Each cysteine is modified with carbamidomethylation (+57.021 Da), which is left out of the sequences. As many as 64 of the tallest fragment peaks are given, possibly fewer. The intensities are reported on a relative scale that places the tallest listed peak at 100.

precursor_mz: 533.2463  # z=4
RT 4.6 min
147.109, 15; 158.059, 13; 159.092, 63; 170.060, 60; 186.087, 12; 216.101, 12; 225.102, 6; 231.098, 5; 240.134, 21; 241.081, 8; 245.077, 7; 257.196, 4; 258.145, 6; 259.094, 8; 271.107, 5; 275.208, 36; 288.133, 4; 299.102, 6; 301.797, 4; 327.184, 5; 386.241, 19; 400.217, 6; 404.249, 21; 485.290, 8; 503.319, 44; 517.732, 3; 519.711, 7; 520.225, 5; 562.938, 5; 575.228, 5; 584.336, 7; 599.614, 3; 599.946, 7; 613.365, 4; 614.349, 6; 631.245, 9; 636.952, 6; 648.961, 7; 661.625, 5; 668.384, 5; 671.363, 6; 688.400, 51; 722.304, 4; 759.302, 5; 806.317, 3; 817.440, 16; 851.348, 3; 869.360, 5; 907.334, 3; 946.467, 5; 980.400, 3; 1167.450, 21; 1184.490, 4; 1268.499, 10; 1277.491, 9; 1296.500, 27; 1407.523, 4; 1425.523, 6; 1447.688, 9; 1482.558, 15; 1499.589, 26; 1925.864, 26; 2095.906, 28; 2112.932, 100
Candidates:
1. WEETHKEDEEEGQVEKK: firm, 99%
Precursor error: +0.6 ppm | Bonds covered: 8 of 16 | Source protein: Uncharacterized protein (SMACR_09191, A0A8S8ZWD1) | Protein's organism: Sordaria macrospora | Order taken from the database: W1-H5, K6-E9
Fragment annotation:
  159.092 imm(W)
  186.087 int GQ
  231.098 int ET
  240.134 int KE-H2O
  241.081 int EE-H2O
  245.077 int ED
  257.196 y2-H2O+
  258.145 int KE
  259.094 int EE
  275.208 y2+
  288.133 a2+
  386.241 y3-H2O+
  400.217 y7-H2O++
  404.249 y3+
  503.319 y4+
  519.711 b8-NH3++
  613.365 y5-H2O+
  614.349 y5-NH3+
  671.363 y6-NH3+
  688.400 y6+
  817.440 y7+
  1167.450 b9-NH3+
  1184.490 b9+
  1296.500 b10-NH3+
  1447.688 y12+
  1482.558 b12-NH3+
  1499.589 b12+
  1925.864 y16-H2O+

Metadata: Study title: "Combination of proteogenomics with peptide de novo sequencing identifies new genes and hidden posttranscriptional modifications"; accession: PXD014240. The specimen is from Sordaria macrospora. Experimental condition: strain: R19027 (wild type); genotype: wild type; genome: PRJNA391581; material: mycelium; time: 7 days; medium: BMM liquid medium; method: trypsin digestion, pH 8. The digest was prepared with trypsin.